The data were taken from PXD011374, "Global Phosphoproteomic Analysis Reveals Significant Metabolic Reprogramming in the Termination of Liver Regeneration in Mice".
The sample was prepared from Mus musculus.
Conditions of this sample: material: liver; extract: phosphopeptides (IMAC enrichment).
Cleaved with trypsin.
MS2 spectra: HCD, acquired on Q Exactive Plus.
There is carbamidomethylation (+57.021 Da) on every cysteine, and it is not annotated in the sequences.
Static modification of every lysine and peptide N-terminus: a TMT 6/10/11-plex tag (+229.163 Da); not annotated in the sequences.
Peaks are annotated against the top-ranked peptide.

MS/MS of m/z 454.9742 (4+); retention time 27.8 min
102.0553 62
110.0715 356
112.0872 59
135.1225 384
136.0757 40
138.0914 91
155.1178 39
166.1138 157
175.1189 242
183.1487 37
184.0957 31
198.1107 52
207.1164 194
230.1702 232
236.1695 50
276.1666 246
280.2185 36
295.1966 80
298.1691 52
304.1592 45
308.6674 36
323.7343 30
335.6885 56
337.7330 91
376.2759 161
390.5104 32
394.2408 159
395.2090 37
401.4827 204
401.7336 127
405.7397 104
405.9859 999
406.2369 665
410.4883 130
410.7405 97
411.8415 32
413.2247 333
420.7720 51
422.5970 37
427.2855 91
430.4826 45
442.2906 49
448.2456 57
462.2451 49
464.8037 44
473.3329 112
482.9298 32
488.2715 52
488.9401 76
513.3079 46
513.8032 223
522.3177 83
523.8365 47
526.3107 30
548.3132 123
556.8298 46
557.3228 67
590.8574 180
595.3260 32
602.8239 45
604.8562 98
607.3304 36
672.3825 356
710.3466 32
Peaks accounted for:
mz,ion
175.1189,y1+ +R
276.1666,y2+ +T
413.2247,y3+ +H
207.1164,y3++
526.3107,y4+ +I
337.7330,b2++ +KS
198.1107,y3-H2O++
595.3260,y5-H3PO4+
298.1691,y5-H3PO4++
420.7720,b4-H3PO4++
513.8032,b6-H3PO4++
430.4826,precursor-H3PO4++++
110.0715,immonium H
112.0872,immonium R-NH3
230.1702,cleaved tag
Candidate: KSPS[Phospho]ADS[Phospho]IHTR (leaning, 65%); KS[Phospho]PSADS[Phospho]IHTR (doubtful, 30%)
These differ only in where the modification sits.
Protein match: Phosphatidylinositide phosphatase SAC2 (Inpp5f, Q8CDA1); Location: 940-950; Observed mass: 1815.868 Da